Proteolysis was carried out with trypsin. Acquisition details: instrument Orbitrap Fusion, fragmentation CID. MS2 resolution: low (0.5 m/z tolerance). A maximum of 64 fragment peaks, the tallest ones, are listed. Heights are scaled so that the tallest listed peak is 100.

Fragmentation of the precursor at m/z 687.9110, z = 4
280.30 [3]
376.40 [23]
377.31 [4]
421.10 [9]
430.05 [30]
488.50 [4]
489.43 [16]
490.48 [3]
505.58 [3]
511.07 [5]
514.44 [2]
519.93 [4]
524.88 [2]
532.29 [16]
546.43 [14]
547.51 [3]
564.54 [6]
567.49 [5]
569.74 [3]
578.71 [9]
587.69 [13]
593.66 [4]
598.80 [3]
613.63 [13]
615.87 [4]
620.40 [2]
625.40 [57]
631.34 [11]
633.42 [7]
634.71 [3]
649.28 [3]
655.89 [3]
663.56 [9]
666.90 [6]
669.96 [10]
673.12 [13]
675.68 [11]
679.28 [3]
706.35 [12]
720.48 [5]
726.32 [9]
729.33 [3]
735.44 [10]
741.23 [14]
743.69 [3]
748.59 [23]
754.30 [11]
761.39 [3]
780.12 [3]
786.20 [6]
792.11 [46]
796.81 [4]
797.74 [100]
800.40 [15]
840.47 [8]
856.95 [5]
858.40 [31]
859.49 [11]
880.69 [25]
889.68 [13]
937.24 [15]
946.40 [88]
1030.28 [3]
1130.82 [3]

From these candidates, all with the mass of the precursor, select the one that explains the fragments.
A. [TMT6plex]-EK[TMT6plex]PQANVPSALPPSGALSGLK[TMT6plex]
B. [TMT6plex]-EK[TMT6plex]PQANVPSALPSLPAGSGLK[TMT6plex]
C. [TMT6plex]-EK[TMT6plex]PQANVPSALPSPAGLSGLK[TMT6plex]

B, [TMT6plex]-EK[TMT6plex]PQANVPSALPSLPAGSGLK[TMT6plex]. Match counts for b and y ions: 11 for A, 17 for B and 12 for C.

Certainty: near certain
Peak assignments: b11^2 or y20^3 at 797.74 | b14^2 at 946.40 | y7 at 858.40 | y7^2 at 430.05 | b13-H2O^2 at 880.69 | y1 at 376.40 | y2 at 489.43 | b14-H2O^2 at 937.24 | y3 at 546.43 | b10^2 at 741.23 | b7^2 at 613.63 | b13^2 at 889.68 | y7+i at 859.49 | y10^2 at 578.71 | y7-H2O at 840.47 | y4 at 633.42 | y1+i at 377.31 | y3+i at 547.51 | y2+i at 490.48 | y6 at 761.39 | b19^2 at 1130.82 | b16^2 at 1030.28